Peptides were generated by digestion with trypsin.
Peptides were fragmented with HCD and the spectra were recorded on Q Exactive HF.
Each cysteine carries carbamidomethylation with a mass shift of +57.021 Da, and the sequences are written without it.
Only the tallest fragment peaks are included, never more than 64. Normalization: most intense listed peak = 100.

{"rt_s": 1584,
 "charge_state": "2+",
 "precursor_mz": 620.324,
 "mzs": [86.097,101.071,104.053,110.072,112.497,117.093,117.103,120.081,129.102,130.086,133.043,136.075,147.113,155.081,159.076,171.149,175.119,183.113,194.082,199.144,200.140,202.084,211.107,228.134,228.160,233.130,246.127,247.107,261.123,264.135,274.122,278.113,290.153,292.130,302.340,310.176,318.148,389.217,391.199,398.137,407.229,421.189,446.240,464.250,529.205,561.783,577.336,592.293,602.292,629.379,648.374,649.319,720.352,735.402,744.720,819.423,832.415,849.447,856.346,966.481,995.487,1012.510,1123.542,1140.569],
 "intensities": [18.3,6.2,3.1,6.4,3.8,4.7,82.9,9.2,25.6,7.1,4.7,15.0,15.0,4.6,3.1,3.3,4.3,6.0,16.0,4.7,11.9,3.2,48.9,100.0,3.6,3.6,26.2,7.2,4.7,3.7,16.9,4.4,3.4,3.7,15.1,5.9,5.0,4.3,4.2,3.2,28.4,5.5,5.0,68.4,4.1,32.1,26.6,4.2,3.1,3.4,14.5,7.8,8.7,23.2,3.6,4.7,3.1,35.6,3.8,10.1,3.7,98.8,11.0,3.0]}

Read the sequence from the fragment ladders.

With m/z 620.324 and charge 2+, the precursor has a neutral mass of 1238.633 Da.

We read the y series from the C-terminus, starting from water plus a proton (19.018):
y1 147.113: +128.095 = K
y2 310.176: +163.063 = Y
y3 407.229: +97.053 = P
y4 464.250: +57.021 = G
y5 577.336: +113.086 = L/I
y6 648.374: +71.038 = A
y7 735.402: +87.028 = S
y8 849.447: +114.045 = N
y9 1012.510: +163.063 = Y
y10 1140.569: +128.059 = Q
The gap from the last y ion to the whole peptide (MH+) is 99.07, which corresponds to V

b ladder (N-terminus first), start = proton (1.007):
b2 228.134: +227.127 = possibly A + R, or L/I + N, or Q + V
b3 391.199: +163.065 = Y

VQYNSALGPYK matches; calculated mass 1238.630 Da. The ladders do not distinguish L from I.

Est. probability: 0.99
Interpreted peaks: b2 228.134; y9 1012.510; y4 464.250; b2-NH3 211.107; y8 849.447; y10-H2O 2+ 561.783; y3 407.229; y5 577.336; y1-H2O 129.102; y7 735.402; immonium L/I 86.097; y1 147.113; immonium Y 136.075; y6 648.374; a2 200.140; y10-NH3 1123.542; y1-NH3 130.086; immonium Q 101.071; y2 310.176; y4-H2O 446.240; internal PY 261.123; internal GP 155.081; internal YN 278.113; y3-H2O 389.217; b3 391.199; y9-NH3 995.487; internal QY-CO 264.135; internal QY 292.130; internal PY-CO 233.130; internal NS 202.084; internal SA 159.076; y8-NH3 832.415; y10 1140.569